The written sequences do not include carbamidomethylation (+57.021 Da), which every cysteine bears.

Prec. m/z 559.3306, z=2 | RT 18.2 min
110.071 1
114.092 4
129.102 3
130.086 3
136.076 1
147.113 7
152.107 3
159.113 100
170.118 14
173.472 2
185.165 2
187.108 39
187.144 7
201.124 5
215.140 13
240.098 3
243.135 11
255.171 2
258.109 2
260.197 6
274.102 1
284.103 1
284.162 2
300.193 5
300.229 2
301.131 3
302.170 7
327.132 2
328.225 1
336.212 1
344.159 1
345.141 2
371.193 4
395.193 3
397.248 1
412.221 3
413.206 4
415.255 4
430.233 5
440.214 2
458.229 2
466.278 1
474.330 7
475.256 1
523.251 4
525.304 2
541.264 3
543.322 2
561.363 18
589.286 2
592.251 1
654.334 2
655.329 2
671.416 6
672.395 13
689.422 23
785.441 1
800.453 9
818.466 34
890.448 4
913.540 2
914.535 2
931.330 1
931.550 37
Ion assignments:
147.113 y1 +K
260.197 y2 +L
474.330 y3 +K(hib)
561.363 y4 +S
689.422 y5 +Q
818.466 y6 +E
931.550 y7 +L
466.278 y7²⁺
187.108 b2 +SV
300.193 b3 +L
129.102 y1-H2O
130.086 y1-NH3
671.416 y5-H2O
672.395 y5-NH3
336.212 y5-H2O²⁺
800.453 y6-H2O
913.540 y7-H2O
159.113 a2
215.140 internal LE-CO
240.098 internal EQ-H2O
243.135 internal LE
258.109 internal EQ
284.162 internal SK(hib)-H2O
300.229 internal K(hib)L-CO
302.170 internal SK(hib)
327.132 internal EQS-H2O
328.225 internal K(hib)L
345.141 internal EQS
371.193 internal LEQ
397.248 internal SK(hib)L-H2O
412.221 internal QSK(hib)-H2O
415.255 internal SK(hib)L
430.233 internal QSK(hib)
458.229 internal LEQS
914.535 y7-H2O iso1
Ranked matches:
1. SVLEQSK(hib)LK - 0.90
Modifications: hydroxyisobutyrylation on K7 | Molecular formula: C49H88N12O17 | Error: +6.8 ppm | Bonds covered: 7 of 8 | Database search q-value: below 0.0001 | From protein: Heat shock 70 kDa protein 4 (Hspa4, Q61316) | Position in protein: 323-331 | Taxon: Mus musculus | Precursor neutral mass: 1116.647 Da | Order not shown by the fragments: S1-V2

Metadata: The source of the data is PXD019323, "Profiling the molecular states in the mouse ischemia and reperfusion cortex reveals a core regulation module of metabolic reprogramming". Biological source: Mus musculus. The sample was digested using trypsin. For these measurements the instrument was Q Exactive Plus and fragmentation was done by HCD.